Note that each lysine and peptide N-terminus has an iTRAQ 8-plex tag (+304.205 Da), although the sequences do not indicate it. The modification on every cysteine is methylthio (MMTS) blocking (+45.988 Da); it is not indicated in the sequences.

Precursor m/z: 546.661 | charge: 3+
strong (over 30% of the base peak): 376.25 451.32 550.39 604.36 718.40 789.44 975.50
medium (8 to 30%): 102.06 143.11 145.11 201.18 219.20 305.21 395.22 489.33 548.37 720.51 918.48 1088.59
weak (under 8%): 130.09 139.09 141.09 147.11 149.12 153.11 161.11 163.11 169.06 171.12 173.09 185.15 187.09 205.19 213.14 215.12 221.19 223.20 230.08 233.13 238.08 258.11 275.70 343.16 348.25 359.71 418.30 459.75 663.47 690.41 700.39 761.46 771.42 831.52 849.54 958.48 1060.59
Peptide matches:
1) AIDNAEGLVK	99%
Calculated monoisotopic mass: 1636.9609 Da; Share of listed intensity explained: 67%; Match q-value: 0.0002; Precursor neutral mass: 1636.961 Da; Residues whose order the peaks leave open: none
Fragment ions:
275.70  y2(2+)
305.21  whole tag
343.16  IDN internal
348.25  a1
376.25  b1
451.32  y1
489.33  b2
550.39  y2
604.36  b3
663.47  y3
690.41  a4
700.39  b4-18
718.40  b4
771.42  b5-18
789.44  b5
831.52  y5-18
849.54  y5
918.48  b6
958.48  b7-17
975.50  b7
1060.59  a8
1088.59  b8

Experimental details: Species in the dataset: Lupinus albus and Lupinus mutabilis. Experimental condition: material: embryonic axes; time: 96 h in vitro culture; medium: Heller medium. Peptides were generated by digestion with trypsin. Acquired on Q Exactive.